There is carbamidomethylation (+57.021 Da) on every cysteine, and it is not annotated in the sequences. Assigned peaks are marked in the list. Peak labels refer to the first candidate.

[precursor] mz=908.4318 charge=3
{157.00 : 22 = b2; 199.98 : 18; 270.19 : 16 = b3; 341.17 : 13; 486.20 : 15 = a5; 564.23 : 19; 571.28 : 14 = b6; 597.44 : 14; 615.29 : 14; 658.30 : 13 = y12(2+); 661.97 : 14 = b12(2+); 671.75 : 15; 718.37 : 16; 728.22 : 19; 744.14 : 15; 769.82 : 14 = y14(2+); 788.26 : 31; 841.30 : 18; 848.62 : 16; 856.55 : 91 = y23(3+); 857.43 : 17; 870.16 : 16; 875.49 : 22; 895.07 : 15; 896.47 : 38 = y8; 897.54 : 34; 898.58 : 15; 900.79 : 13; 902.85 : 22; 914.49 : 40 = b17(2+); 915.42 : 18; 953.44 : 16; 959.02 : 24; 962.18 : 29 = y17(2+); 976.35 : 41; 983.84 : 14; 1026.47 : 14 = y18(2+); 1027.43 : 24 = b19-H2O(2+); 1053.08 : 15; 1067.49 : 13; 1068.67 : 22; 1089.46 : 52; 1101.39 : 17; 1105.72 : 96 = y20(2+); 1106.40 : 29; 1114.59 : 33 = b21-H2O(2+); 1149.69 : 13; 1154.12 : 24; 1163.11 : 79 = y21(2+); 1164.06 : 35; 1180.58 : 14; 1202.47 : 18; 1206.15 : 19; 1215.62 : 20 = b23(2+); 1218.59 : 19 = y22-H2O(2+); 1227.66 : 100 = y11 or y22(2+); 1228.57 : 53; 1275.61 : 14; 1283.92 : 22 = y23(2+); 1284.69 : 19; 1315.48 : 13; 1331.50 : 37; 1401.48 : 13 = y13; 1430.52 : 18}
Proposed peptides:
* GVLEDGTEEVRHSSDSEPFSSLAFK [99%]
PTMs: none
Molecular formula: C117H179N31O44
Matched intensity: 45%
Source protein: Elongation factor G (fusA, D6GR12)
Residues: 289-313
Observed mass: 2722.274 Da
Stretches of unproven order: G1-V2, E9-R11, S14-E17, P18-A23, F24-K25

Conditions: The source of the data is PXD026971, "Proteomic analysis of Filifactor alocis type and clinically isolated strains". The sample derives from Filifactor alocis. Sample conditions: material: cells; medium: fastidious anaerobe agar; time: 3 days; extract: tryptic digest (PreOmics iST). Proteolysis: trypsin. The instrument in this experiment was Orbitrap Fusion; ions were fragmented by HCD. Fragments were measured at unit resolution, so match them within 0.5 m/z.